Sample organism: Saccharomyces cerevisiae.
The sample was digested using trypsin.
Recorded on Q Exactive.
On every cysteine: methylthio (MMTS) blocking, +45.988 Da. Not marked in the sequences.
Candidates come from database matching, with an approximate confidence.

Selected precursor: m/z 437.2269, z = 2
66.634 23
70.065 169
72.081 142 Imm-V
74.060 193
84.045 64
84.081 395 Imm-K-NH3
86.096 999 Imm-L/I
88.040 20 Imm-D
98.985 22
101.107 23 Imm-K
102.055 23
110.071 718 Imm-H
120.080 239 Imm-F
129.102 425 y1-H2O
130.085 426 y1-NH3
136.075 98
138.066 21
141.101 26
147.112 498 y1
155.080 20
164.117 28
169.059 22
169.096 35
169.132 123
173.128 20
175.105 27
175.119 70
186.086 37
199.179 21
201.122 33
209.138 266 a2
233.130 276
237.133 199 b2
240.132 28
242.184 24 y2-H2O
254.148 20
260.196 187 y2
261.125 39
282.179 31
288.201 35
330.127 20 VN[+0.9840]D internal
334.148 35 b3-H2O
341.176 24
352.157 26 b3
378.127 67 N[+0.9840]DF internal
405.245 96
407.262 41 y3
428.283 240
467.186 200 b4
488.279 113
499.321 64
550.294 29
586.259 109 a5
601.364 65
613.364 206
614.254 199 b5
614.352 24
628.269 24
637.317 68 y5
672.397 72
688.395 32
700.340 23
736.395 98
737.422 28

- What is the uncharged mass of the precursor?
  The calculation (m/z − 1.00728) × 2 returns 872.439 Da.

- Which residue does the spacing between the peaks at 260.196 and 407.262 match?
  Gap 147.066: phenylalanine (F), residue mass 147.068.

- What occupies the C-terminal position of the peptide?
  K (lysine).

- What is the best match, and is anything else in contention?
  HVN[+0.9840]DFLK
Confidence in the match: 0.99

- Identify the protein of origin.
  Vacuolar transporter chaperone complex subunit 4 (VTC4, P47075), residues 303 to 309.

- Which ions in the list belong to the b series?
  b2, b3, b4 and b5.